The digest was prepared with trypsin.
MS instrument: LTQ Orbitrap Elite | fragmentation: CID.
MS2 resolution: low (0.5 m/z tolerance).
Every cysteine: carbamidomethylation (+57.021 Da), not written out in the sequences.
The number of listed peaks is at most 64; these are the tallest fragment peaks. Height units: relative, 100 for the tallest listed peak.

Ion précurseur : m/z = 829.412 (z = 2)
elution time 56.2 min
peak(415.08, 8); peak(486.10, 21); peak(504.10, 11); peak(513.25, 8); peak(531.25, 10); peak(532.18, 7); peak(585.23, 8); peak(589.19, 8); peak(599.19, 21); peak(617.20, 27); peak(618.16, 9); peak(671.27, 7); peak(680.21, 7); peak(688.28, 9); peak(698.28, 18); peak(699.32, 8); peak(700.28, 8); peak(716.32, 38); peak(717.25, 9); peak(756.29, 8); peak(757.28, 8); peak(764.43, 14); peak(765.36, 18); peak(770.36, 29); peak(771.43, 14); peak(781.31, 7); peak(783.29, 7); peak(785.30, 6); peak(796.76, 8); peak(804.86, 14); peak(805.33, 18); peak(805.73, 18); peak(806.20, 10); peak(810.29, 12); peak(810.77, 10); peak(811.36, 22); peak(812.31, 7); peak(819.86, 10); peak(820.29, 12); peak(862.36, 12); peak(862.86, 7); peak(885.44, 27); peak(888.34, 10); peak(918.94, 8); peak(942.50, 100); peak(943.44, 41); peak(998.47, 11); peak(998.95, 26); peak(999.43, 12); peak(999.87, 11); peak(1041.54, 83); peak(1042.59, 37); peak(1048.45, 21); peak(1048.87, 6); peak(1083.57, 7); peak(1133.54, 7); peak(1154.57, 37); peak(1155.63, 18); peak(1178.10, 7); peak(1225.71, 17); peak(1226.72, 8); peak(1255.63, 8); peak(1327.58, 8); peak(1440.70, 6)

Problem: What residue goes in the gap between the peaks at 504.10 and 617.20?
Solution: The two peaks differ by 113.10; this matches leucine or isoleucine (L/I), residue mass 113.08.

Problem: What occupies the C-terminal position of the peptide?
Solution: Lysine, i.e. K.

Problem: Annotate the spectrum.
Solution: 415.08 b5-H2O; 486.10 b6-H2O; 504.10 b6; 589.19 a7; 599.19 b7-H2O; 617.20 b7; 618.16 b7 M+1; 688.28 a8; 698.28 b8-H2O; 699.32 b8-H2O M+1; 716.32 b8; 717.25 b8 M+1; 757.28 y15^2; 770.36 y7; 771.43 y7 M+1; 820.29 precursor-H2O^2; 885.44 y8; 888.34 b10; 942.50 y9; 943.44 y9 M+1; 1041.54 y10; 1042.59 y10 M+1; 1154.57 y11; 1155.63 y11 M+1; 1225.71 y12; 1226.72 y12 M+1; 1327.58 b14; 1440.70 b15

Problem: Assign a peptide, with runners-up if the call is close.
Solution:
#1 SGCGAAIVGDPDQVLAK, 0.99